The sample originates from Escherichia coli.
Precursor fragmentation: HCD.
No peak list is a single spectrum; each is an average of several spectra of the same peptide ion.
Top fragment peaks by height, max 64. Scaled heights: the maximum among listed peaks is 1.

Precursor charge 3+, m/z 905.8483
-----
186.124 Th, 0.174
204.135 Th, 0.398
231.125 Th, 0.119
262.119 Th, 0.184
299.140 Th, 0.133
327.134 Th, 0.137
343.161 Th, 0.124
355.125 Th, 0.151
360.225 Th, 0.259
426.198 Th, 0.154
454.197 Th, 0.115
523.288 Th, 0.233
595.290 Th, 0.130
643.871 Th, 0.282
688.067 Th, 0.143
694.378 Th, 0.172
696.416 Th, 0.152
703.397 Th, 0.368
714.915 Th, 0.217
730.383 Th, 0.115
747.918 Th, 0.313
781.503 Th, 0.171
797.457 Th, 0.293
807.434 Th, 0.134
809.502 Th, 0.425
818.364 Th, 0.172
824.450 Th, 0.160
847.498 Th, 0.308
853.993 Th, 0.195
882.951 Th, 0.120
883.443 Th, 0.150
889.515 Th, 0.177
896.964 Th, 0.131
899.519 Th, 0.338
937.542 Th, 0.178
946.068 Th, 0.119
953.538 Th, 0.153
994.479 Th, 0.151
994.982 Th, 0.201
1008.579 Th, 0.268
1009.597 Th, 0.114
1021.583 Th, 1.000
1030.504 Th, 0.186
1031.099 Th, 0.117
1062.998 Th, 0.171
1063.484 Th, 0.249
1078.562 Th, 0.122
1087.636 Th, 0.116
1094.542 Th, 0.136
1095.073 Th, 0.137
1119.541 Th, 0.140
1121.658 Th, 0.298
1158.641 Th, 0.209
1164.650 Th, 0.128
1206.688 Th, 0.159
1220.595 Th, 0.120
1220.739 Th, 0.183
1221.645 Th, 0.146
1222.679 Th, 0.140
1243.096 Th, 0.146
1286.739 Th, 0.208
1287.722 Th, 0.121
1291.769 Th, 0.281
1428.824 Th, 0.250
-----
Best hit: ARIAGIN[+0.9840]IPDHKHAVIALTSIYGVGK
Confidence: 0.90
Runners-up: none
Calculated mass: 2714.5232 Da
Explained intensity: 29%
Taxon: Escherichia coli
What each peak is:
-----
186.124 Th, 0.174 [y2-18]
204.135 Th, 0.398 [y2]
231.125 Th, 0.119 [?]
262.119 Th, 0.184 [?]
299.140 Th, 0.133 [?]
327.134 Th, 0.137 [?]
343.161 Th, 0.124 [?]
355.125 Th, 0.151 [?]
360.225 Th, 0.259 [y4]
426.198 Th, 0.154 [?]
454.197 Th, 0.115 [?]
523.288 Th, 0.233 [y5]
595.290 Th, 0.130 [?]
643.871 Th, 0.282 [?]
688.067 Th, 0.143 [?]
694.378 Th, 0.172 [?]
696.416 Th, 0.152 [?]
703.397 Th, 0.368 [?]
714.915 Th, 0.217 [y14^2+]
730.383 Th, 0.115 [?]
747.918 Th, 0.313 [?]
781.503 Th, 0.171 [?]
797.457 Th, 0.293 [?]
807.434 Th, 0.134 [y8-17]
809.502 Th, 0.425 [?]
818.364 Th, 0.172 [?]
824.450 Th, 0.160 [y8]
847.498 Th, 0.308 [y16^2+]
853.993 Th, 0.195 [?]
882.951 Th, 0.120 [?]
883.443 Th, 0.150 [?]
889.515 Th, 0.177 [?]
896.964 Th, 0.131 [?]
899.519 Th, 0.338 [?]
937.542 Th, 0.178 [y9]
946.068 Th, 0.119 [?]
953.538 Th, 0.153 [y18^2+]
994.479 Th, 0.151 [?]
994.982 Th, 0.201 [?]
1008.579 Th, 0.268 [y10]
1009.597 Th, 0.114 [y10 13C]
1021.583 Th, 1.000 [?]
1030.504 Th, 0.186 [?]
1031.099 Th, 0.117 [?]
1062.998 Th, 0.171 [?]
1063.484 Th, 0.249 [?]
1078.562 Th, 0.122 [?]
1087.636 Th, 0.116 [?]
1094.542 Th, 0.136 [?]
1095.073 Th, 0.137 [?]
1119.541 Th, 0.140 [?]
1121.658 Th, 0.298 [y11]
1158.641 Th, 0.209 [?]
1164.650 Th, 0.128 [?]
1206.688 Th, 0.159 [?]
1220.595 Th, 0.120 [?]
1220.739 Th, 0.183 [y12]
1221.645 Th, 0.146 [?]
1222.679 Th, 0.140 [?]
1243.096 Th, 0.146 [?]
1286.739 Th, 0.208 [?]
1287.722 Th, 0.121 [b12]
1291.769 Th, 0.281 [y13]
1428.824 Th, 0.250 [y14]
-----